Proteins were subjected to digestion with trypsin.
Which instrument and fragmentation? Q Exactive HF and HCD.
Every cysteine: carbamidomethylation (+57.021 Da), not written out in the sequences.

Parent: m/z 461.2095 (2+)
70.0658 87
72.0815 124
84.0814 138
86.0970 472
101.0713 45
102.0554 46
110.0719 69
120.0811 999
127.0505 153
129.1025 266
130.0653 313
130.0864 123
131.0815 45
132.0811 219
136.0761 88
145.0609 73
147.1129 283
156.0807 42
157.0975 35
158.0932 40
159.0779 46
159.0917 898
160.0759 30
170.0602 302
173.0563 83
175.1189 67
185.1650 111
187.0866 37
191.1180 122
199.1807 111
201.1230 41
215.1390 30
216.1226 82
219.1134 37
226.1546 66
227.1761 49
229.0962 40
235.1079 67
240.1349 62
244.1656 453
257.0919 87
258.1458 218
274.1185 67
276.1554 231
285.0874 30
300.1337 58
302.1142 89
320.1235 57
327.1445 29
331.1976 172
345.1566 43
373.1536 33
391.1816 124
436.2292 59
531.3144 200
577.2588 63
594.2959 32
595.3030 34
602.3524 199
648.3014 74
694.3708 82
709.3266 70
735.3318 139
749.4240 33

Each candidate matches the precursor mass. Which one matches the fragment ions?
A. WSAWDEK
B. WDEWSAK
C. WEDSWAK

It's A: WSAWDEK. Match counts for b and y ions: 8 for A, 3 for B and 2 for C.

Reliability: very strong
Annotation: immonium K-NH3 at 84.0814 | immonium E at 102.0554 | y1-H2O at 129.1025 | y1-NH3 at 130.0864 | y1 at 147.1129 | immonium W at 159.0917 | y2-H2O at 258.1458 | b2 at 274.1185 | y2 at 276.1554 | b3-H2O at 327.1445 | b3 at 345.1566 | int(AWD) at 373.1536 | y3 at 391.1816 | y4 at 577.2588 | y5 at 648.3014 | y6 at 735.3318
Likely interfering peptide: GDFASLSPK (2+, m/z 461.24): b2 at 173.0563 | y2 at 244.1656 | b3 at 320.1235 | y3 at 331.1976 | y5 at 531.3144 | y6 at 602.3524 | y7 at 749.4240